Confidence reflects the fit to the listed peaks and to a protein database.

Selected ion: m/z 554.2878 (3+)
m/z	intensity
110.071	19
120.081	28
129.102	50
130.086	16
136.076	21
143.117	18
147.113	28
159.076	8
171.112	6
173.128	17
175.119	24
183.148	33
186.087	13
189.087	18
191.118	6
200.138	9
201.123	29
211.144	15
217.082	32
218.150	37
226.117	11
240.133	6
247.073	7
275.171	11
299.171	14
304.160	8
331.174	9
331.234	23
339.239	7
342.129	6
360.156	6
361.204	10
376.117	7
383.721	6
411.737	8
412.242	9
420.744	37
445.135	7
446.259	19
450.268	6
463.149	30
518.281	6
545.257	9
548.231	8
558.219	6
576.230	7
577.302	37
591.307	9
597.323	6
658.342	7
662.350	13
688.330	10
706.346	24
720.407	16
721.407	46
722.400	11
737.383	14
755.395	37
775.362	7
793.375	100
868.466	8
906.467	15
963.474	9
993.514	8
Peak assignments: 793.375 y7 | 129.102 y1-H2O | 755.395 b7 | 218.150 y2 | 577.302 y5 | 183.148 a2 | 217.082 int SE | 463.149 int SEMD | 201.123 y2-NH3 | 147.113 y1 | 706.346 y6 | 331.234 y3 | 446.259 y4 | 143.117 int GI-CO | 189.087 int SE-CO | 130.086 y1-NH3 | 211.144 b2 | 906.467 y8 | 737.383 b7-H2O | 299.171 b5²⁺ | 688.330 y6-H2O | 200.138 y2-H2O | 963.474 y9 | 868.466 b8 | 159.076 int TG | 376.117 int EMD | 339.239 b3 | 775.362 y7-H2O | 247.073 int MD | 360.156 int MDI | 171.112 int GI | 450.268 b4-H2O | 597.323 b5
Sequence: PLKEETGISEMDIAK
Estimated probability: 0.99
Other contenders: none
Modified residues: none | Elemental formula: C71H121N17O26S | Monoisotopic mass: 1659.8389 Da | Intensity explained: 63% | Residues the ladder does not order: P1-L2

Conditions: The digest was prepared with trypsin. Which instrument and fragmentation? Q Exactive and HCD.